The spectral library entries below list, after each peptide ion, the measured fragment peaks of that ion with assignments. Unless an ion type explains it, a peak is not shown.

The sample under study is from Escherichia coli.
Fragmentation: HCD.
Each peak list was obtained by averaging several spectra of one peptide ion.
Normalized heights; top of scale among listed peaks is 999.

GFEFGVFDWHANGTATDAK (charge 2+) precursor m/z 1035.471
147.113;322 = y1
159.092;92 = W immonium
177.102;999 = a2
200.139;105 = y2-H2O
205.097;936 = b2
218.150;813 = y2
316.129;69 = b3-H2O
324.146;95 = int. WH
333.176;221 = y3
334.139;577 = b3
434.224;240 = y4
505.262;178 = y5
510.233;119 = a5
538.229;201 = b5
606.309;68 = y6
609.303;165 = a6
619.287;85 = b6-H2O
637.298;184 = b6
663.331;229 = y7
777.373;341 = y8
848.410;548 = y9
967.459;56 = y10-H2O
985.469;481 = y10
1171.548;388 = y11
1222.530;122 = b10
1286.577;288 = y12
1433.645;491 = y13
1589.734;220 = y15
1852.791;120 = b17
Posterior probability: 0.99

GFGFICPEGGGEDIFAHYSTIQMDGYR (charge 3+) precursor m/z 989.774
101.071;93 = Q immonium
102.055;76 = E immonium
110.071;227 = H immonium
120.081;999 = F immonium
136.076;264 = Y immonium
158.092;56 = y1-NH3
175.119;209 = y1
177.102;461 = a2
187.144;50 = int. TI-CO
197.128;91 = int. TI-H2O
199.107;89 = int. PE-CO
205.097;343 = b2
215.138;92 = int. TI
217.100;87 = int. IC
227.102;126 = int. PE
242.150;65 = int. IQ
262.118;411 = b3
284.123;68 = int. PEG
364.166;63 = int. FIC
381.192;216 = a4
395.203;534 = y3
409.186;63 = b4
527.209;78 = int. PEGGGE
641.269;55 = y5
769.327;84 = y6
882.411;59 = y7
983.459;76 = y8
1070.493;236 = y9
1233.551;190 = y10
1370.609;138 = y11
1441.645;92 = y12
1588.714;59 = y13
Posterior probability: 0.99

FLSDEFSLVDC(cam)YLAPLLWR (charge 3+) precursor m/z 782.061
120.081;519 = F immonium
133.043;99 = C(cam) immonium
136.076;781 = Y immonium
175.119;334 = y1
183.149;138 = int. PL-CO
211.144;133 = int. PL
233.165;221 = a2
261.159;93 = b2
276.065;85 = int. DC(cam)
324.227;73 = int. PLL
342.714;125 = y5++
361.198;106 = y2
474.282;137 = y3
587.366;107 = y4
684.419;999 = y5
755.456;576 = y6
868.540;383 = y7
1031.598;115 = y8
Posterior probability: 0.99